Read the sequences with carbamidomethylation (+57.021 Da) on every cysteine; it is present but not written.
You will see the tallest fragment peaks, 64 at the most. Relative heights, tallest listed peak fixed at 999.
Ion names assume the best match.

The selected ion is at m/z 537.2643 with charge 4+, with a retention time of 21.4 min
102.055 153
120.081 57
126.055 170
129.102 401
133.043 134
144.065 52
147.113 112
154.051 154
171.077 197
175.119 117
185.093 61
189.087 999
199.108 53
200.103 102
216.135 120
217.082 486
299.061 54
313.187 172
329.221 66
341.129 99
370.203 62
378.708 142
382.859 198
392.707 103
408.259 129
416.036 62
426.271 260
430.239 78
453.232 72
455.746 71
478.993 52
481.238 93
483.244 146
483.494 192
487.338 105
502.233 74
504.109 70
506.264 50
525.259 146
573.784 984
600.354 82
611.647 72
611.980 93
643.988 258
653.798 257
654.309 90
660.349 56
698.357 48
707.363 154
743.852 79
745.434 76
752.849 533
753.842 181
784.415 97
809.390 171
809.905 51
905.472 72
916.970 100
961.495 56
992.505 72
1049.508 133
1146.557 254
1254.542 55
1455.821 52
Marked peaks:
175.12 → y1
487.34 → y4
745.43 → y6
453.23 → y7^2+
1049.51 → y9
525.26 → y9^2+
1146.56 → y10
573.78 → y10^2+
382.86 → y10^3+
653.80 → y11^2+
752.85 → y13^2+
502.23 → y13^3+
809.39 → y14^2+
916.97 → y16^2+
611.65 → y16^3+
643.99 → y17^3+
483.24 → y17^4+
217.08 → b2
370.20 → b7^2+
743.85 → y13-18^2+
189.09 → a2
185.09 → internal PS
199.11 → internal PT
216.14 → internal SK
313.19 → internal PSK
329.22 → internal SKL
426.27 → internal PSKL
102.06 → imm E
133.04 → imm C(cam)
483.49 → y17^4+ 13C
611.98 → y16^3+ 13C
Call: SEPSKLPTCPGSCEEAKLR, probability 99%
PTMs: only the fixed ones
Formula: C88H148N26O32S2
Precursor error: +4.0 ppm
Matched intensity: 67%
Bonds covered: 12 of 18
Measured neutral mass: 2145.028 Da
Order not shown by the fragments: S1-E2, S4-K5, G11-S12, A16-L18

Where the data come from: Taxonomy: Homo sapiens. The protease used was trypsin. Dissociation method: HCD.